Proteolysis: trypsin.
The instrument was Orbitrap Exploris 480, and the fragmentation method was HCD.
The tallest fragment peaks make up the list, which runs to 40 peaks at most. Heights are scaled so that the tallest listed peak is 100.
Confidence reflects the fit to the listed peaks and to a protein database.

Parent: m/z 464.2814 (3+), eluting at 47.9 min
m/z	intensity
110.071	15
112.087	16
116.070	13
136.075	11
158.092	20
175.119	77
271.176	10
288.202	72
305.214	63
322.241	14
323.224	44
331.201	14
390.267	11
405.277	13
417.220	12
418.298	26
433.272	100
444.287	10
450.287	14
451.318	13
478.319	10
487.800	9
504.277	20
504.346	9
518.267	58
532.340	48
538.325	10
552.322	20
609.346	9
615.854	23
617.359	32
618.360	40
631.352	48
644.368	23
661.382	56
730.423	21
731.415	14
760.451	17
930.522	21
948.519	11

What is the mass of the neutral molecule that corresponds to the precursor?
1389.822 Da, found by subtracting 1.00728 from the m/z and multiplying the difference by 3.

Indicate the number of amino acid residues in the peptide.
9 residues in total.

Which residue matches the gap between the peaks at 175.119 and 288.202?
The difference is 113.083, which corresponds to leucine or isoleucine (L/I), residue mass 113.084.

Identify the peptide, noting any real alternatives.
[+304.2071]-RAEIISEIR
Match probability: 99%
Other contenders: -

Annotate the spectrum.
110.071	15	?
112.087	16	imm R-NH3
116.070	13	?
136.075	11	?
158.092	20	y(1)-NH3
175.119	77	y(1)
271.176	10	y(2)-NH3
288.202	72	y(2)
305.214	63	cleaved tag
322.241	14	?
323.224	44	?
331.201	14	b(3)^2
390.267	11	?
405.277	13	?
417.220	12	?
418.298	26	?
433.272	100	?
444.287	10	b(5)^2
450.287	14	?
451.318	13	?
478.319	10	?
487.800	9	b(6)^2
504.277	20	y(4)
504.346	9	?
518.267	58	?
532.340	48	?
538.325	10	?
552.322	20	b(7)^2
609.346	9	?
615.854	23	?
617.359	32	y(5)
618.360	40	?
631.352	48	?
644.368	23	b(3)-NH3
661.382	56	?
730.423	21	?
731.415	14	?
760.451	17	?
930.522	21	y(8)
948.519	11	?
Likely interfering peptide: [+304.2071]-QVEVLTNQR/3 at m/z 464.27, with y(3) 417.220, y(4) 518.267, b(2) 532.340, y(5) 631.352, b(3) 661.382, y(6) 730.423, b(4) 760.451